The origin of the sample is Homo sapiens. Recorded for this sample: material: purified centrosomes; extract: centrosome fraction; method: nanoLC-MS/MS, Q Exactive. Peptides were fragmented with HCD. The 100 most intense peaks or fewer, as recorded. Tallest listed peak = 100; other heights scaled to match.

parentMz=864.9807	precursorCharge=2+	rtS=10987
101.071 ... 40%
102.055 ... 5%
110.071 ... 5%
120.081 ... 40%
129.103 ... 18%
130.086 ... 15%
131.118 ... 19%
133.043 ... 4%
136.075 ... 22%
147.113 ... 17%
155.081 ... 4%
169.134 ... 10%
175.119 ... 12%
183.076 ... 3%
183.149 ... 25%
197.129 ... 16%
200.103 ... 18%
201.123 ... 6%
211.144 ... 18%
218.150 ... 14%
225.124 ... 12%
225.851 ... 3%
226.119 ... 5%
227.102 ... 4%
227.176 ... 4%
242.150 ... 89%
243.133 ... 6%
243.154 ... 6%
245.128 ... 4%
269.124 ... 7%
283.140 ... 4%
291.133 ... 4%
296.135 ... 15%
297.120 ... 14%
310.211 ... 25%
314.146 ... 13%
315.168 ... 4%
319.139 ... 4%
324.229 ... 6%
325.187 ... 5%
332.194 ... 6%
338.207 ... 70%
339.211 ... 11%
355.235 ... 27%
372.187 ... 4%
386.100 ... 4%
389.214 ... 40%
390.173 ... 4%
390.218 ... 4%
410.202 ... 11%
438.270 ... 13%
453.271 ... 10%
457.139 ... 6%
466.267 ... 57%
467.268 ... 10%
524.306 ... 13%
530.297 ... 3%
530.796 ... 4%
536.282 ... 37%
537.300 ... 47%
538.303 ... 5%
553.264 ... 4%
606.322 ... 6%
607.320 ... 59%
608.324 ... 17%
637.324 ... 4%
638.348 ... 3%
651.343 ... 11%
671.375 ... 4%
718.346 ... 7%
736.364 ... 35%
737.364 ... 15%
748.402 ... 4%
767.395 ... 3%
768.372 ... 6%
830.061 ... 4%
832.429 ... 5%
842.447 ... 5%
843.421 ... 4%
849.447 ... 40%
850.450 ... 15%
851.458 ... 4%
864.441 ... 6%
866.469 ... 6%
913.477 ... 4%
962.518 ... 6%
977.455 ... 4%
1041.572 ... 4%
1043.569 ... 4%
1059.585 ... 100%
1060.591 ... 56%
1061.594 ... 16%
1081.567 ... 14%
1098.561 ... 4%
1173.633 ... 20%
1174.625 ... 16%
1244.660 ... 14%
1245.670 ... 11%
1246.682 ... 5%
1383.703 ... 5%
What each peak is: 102.055 Imm-E | 120.081 Imm-F | 129.103 y1-18 | 130.086 y1-17 | 147.113 y1 | 201.123 y2-17 | 218.150 y2 | 227.176 b2 | 315.168 y3-17 | 319.139 int. FGN | 324.229 int. PLL | 325.187 int. NPL | 332.194 y3 | 372.187 y4-17 | 389.214 y4 | 390.218 y4 M+1 | 438.270 int. NPLL | 453.271 int. PLLE | 524.306 int. PLLEA | 530.297 y10(2+) | 530.796 y10(2+) M+1 | 536.282 y5 | 607.320 y6 | 608.324 y6 M+1 | 671.375 int. PLLEAF | 718.346 y7-18 | 736.364 y7 | 737.364 y7 M+1 | 832.429 y8-17 | 849.447 y8 | 850.450 y8 M+1 | 851.458 y8 M+2 | 1041.572 y10-18 | 1059.585 y10 | 1060.591 y10 M+1 | 1061.594 y10 M+2 | 1173.633 y11
Ranked matches:
- IILQ[Deamidated]SNPLLEAFGNAK (confidence 95%)
Modified residues: deamidation on Q4
Elemental formula: C79H129N19O24
Calculated monoisotopic mass: 1727.9458 Da
Share of listed intensity explained: 45%
Backbone bonds with an ion: 11 of 15
Precursor neutral mass: 1727.947 Da
Residues the ladder does not order: L3-S5, P7-L8